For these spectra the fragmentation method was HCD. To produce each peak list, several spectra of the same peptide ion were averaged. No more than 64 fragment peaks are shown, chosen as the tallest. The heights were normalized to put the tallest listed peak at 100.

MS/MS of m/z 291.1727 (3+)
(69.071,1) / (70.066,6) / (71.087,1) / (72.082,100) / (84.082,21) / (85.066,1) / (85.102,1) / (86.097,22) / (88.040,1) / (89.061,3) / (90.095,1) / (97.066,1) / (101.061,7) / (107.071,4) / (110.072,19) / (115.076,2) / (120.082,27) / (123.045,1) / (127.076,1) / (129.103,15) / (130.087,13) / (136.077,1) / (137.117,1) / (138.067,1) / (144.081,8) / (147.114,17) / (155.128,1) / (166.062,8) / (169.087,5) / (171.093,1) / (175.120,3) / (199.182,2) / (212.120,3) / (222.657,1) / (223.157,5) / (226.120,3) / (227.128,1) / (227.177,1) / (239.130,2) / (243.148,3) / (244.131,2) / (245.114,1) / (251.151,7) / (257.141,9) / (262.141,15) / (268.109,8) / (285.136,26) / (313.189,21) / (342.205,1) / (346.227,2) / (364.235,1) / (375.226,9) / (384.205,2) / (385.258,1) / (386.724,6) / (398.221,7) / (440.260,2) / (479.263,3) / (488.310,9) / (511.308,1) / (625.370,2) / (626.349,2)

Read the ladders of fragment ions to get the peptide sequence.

The precursor at m/z 291.1727, charge 3+, has a neutral mass of 870.496 Da.

The y ions, taken from the C-terminus, build up from water plus a proton (19.018):
y1 147.114: +128.096 = K
y2 262.141: +115.027 = D
y3 375.226: +113.085 = L/I
y4 488.310: +113.084 = L/I
y5 625.370: +137.060 = H
From: last y ion; to: whole peptide (MH+); difference: 246.13 = a gap (could be F + V, in either order)

The steps fix [gap 246.13]HLLDK, where a mass stands for residues that they leave open. Read L as L or I.

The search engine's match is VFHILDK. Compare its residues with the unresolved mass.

246.13 = VF (calculated 246.137)
The peptide's calculated mass is 870.496 Da.

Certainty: firm
Ions assigned:
72.08 → Imm-V
120.08 → Imm-F
285.14 → int FH
86.10 → Imm-L/I
313.19 → y5^2
84.08 → Imm-K-17
110.07 → Imm-H
147.11 → y1
262.14 → y2
129.10 → y1-18
130.09 → y1-17
488.31 → y4
375.23 → y3
257.14 → int FH-28
398.22 → int FHI
251.15 → int HI
386.72 → y6^2
223.16 → int HI-28
479.26 → int HILD
199.18 → int IL-28
625.37 → y5
244.13 → y2-18
384.21 → b3
245.11 → y2-17
88.04 → Imm-D
342.21 → int ILD
364.24 → int HIL
227.18 → int IL
511.31 → int FHIL